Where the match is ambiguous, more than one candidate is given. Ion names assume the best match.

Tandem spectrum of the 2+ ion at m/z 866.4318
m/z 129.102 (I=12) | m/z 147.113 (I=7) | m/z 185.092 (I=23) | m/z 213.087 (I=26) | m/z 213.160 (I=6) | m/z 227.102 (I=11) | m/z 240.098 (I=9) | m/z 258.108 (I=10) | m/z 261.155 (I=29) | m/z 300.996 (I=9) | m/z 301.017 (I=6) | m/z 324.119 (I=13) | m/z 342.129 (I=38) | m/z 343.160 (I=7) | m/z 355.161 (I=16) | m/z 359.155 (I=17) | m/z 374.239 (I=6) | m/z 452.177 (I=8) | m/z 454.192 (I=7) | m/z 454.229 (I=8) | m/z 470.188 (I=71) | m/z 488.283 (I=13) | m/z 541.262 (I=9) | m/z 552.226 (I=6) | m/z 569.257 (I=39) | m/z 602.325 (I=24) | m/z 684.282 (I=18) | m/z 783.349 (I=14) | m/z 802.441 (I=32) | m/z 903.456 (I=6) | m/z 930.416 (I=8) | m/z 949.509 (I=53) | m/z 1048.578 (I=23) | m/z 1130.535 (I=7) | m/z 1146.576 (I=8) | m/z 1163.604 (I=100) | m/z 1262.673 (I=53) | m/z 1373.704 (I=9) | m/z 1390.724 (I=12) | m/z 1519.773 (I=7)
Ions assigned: y1-H2O at 129.102; y1 at 147.113; a2 at 185.092; b2 at 213.087; internal PE at 227.102; internal EQ-H2O at 240.098; internal EQ at 258.108; y2 at 261.155; b3-H2O at 324.119; b3 at 342.129; internal QVD at 343.160; internal PEQ at 355.161; y3 at 374.239; b4-H2O at 452.177; internal PEQV at 454.229; b4 at 470.188; y4 at 488.283; a5 at 541.262; b5-NH3 at 552.226; b5 at 569.257; y5 at 602.325; b6 at 684.282; b7 at 783.349; y6 at 802.441; b8 at 930.416; y7 at 949.509; y8 at 1048.578; b9 at 1130.535; y9-NH3 at 1146.576; y9 at 1163.604; y10 at 1262.673; y11-NH3 at 1373.704; y11 at 1390.724; y12 at 1519.773
Proposed peptides:
1. DPEQVDVFK(lac)NNINK (90%)
PTMs: lactylation on K9 | Chemical formula: C75H118N20O27 | Calculated mass: 1730.8475 Da | Matched intensity: 93% | Cleavages seen: 12 of 13 | Precursor neutral mass: 1730.849 Da | Residues the ladder does not order: D1-P2

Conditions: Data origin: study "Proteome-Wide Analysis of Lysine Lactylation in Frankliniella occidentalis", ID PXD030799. Sample: Frankliniella sp. BIOUG14947-G11. Sample details: material: whole insect; extract: anti-lactyllysine immunoaffinity enrichment. For digestion, trypsin was used. Peptides were fragmented with HCD and the spectra were recorded on Q Exactive HF.